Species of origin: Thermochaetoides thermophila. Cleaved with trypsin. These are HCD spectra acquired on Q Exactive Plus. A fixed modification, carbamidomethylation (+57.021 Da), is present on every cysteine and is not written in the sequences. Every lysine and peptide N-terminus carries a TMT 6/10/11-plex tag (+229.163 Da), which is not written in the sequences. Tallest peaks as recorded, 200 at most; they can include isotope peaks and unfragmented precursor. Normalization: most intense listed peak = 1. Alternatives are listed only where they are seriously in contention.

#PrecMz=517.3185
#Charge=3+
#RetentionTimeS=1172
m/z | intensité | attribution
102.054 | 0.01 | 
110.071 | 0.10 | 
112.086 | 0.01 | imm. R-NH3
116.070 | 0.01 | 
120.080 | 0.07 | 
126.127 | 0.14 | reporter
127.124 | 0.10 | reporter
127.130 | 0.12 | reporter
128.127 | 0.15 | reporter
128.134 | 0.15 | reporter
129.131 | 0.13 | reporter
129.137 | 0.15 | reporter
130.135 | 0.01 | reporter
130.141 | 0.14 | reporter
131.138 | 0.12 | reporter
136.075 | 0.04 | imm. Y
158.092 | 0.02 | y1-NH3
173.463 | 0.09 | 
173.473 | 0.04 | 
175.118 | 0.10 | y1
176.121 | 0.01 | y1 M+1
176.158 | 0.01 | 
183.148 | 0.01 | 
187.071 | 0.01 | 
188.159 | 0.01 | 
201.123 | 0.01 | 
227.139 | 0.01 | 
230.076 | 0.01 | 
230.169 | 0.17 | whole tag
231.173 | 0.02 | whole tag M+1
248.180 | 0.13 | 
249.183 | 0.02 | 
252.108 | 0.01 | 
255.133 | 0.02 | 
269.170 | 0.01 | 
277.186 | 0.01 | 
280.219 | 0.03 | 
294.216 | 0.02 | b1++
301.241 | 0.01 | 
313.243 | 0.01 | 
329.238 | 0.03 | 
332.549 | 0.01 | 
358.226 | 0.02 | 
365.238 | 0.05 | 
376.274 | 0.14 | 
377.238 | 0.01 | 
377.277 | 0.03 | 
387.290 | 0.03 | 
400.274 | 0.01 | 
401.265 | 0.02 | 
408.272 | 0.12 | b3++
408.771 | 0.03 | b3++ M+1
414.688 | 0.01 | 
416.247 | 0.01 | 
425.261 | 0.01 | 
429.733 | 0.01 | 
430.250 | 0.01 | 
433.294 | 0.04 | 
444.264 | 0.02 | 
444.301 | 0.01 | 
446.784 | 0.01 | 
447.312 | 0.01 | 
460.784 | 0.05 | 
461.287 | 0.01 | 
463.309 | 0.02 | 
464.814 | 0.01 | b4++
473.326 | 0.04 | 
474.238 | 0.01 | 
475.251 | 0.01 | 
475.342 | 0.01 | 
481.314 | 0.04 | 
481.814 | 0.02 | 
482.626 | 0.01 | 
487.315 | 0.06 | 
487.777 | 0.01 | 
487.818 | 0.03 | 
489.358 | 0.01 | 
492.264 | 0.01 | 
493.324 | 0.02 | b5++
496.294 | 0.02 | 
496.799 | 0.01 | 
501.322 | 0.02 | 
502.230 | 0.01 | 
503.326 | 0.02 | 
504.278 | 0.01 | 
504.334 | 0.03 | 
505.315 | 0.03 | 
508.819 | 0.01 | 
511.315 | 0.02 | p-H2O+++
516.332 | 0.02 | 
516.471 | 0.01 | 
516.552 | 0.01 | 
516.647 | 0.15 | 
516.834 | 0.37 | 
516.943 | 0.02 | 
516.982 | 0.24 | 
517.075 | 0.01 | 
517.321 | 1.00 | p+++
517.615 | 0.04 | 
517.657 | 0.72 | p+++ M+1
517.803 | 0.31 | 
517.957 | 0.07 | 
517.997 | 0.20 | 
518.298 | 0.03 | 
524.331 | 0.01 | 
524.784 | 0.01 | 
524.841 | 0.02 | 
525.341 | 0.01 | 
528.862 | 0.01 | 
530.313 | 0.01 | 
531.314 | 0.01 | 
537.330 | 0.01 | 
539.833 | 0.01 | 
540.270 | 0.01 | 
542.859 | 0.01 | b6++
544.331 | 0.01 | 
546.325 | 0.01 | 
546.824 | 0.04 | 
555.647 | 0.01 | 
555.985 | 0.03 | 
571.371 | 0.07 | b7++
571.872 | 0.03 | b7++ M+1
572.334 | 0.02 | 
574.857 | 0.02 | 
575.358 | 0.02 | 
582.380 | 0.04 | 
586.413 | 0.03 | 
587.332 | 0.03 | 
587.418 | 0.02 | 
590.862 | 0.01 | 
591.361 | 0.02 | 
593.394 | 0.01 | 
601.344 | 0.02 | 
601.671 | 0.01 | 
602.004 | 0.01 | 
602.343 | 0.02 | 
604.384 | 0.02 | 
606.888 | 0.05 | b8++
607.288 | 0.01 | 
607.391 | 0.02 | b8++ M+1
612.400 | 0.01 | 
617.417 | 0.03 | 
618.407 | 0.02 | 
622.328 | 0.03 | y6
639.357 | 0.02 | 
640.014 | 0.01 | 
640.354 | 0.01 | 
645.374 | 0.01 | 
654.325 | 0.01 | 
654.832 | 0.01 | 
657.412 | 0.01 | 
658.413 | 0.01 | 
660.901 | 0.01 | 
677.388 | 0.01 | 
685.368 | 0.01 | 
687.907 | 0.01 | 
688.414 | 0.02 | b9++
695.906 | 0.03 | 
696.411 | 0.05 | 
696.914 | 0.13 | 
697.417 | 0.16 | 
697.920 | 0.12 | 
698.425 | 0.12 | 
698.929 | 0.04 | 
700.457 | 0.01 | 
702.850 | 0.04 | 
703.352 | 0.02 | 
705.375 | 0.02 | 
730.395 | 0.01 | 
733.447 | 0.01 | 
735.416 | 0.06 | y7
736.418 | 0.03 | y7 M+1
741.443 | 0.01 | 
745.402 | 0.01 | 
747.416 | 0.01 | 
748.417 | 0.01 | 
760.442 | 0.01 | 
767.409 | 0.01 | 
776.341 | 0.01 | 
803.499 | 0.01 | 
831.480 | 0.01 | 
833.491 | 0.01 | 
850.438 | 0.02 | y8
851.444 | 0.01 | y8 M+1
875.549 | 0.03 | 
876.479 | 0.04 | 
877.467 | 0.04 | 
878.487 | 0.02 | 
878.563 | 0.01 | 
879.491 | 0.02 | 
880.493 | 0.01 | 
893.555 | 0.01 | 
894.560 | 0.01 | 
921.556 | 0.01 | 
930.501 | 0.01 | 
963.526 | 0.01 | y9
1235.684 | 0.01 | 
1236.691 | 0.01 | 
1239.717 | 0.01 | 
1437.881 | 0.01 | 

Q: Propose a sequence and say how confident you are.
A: KIN[+0.9840]LGVGAYR
Probability: 0.98